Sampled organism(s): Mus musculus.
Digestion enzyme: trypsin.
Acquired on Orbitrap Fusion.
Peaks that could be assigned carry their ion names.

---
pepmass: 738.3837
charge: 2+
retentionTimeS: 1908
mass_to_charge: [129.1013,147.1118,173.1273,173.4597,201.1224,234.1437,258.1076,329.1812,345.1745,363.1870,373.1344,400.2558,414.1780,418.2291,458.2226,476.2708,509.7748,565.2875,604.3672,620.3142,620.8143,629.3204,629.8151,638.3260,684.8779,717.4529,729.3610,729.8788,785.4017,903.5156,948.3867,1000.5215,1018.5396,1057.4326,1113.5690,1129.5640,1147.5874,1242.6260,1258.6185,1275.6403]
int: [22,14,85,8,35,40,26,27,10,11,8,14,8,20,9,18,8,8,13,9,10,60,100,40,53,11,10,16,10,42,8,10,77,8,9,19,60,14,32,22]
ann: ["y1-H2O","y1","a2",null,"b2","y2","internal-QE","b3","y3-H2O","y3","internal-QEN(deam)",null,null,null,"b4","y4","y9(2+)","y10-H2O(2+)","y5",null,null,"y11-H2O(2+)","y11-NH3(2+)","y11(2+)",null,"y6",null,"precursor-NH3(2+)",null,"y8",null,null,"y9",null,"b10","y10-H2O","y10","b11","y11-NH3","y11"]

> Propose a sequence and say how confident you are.
- SIQEN(deam)GELKIESK [99%]

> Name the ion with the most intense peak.
The peak at m/z 629.8151 belongs to y11-NH3(2+), i.e. the last 11 residues (QENGELKIESK), charge 2+ after loss of ammonia.

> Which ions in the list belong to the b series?
b2, b3, b4, b10 and b11.

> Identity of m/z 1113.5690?
m/z 1113.5690 is identified as b10, representing the first 10 residues (SIQENGELKI), charge 1+.

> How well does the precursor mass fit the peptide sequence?
By calculation the m/z is 738.3830, which means an error of +0.9 ppm.